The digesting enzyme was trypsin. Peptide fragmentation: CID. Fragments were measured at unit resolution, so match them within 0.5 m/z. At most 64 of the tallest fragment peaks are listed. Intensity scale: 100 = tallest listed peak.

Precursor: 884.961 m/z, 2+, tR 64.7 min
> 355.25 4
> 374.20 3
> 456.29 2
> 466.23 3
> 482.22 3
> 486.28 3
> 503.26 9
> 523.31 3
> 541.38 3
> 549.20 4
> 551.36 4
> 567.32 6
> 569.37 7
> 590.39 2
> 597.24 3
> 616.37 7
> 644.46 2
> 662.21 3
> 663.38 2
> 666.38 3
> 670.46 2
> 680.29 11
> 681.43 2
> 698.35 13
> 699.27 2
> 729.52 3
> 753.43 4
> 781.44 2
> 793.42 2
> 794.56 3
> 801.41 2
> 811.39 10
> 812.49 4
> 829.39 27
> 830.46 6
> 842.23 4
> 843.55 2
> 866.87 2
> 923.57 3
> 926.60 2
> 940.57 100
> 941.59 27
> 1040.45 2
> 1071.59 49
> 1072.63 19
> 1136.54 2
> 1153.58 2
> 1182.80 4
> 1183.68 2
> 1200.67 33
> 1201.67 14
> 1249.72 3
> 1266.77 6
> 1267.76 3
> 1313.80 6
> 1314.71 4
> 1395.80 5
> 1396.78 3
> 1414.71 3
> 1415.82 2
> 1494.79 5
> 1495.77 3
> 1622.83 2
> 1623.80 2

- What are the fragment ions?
  b(3) = 355.25, y(3) = 374.20, b(4) = 456.29, y(4)-NH3 = 486.28, y(4) = 503.26, a(5) = 541.38, b(5)-H2O = 551.36, b(5) = 569.37, y(5) = 616.37, b(6)-H2O = 680.29, b(6) = 698.35, b(6) 13C = 699.27, y(6) = 729.52, a(7) = 801.41, b(7)-H2O = 811.39, b(7) = 829.39, b(7) 13C = 830.46, y(7) = 843.55, y(8)-NH3 = 923.57, b(8) = 926.60, y(8) = 940.57, y(8) 13C = 941.59, b(9) = 1040.45, y(9) = 1071.59, y(9) 13C = 1072.63, b(10)-NH3 = 1136.54, b(10) = 1153.58, y(10) = 1200.67, y(10) 13C = 1201.67, b(11)-NH3 = 1249.72, b(11) = 1266.77, b(11) 13C = 1267.76, y(11) = 1313.80, y(11) 13C = 1314.71, b(12) = 1395.80, y(12) = 1414.71, y(12) 13C = 1415.82, b(13) = 1494.79, b(13) 13C = 1495.77, b(14) = 1622.83, b(14) 13C = 1623.80

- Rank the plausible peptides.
  (-17.03)-QKDTLEMPNLIEVQK
P(correct): 99%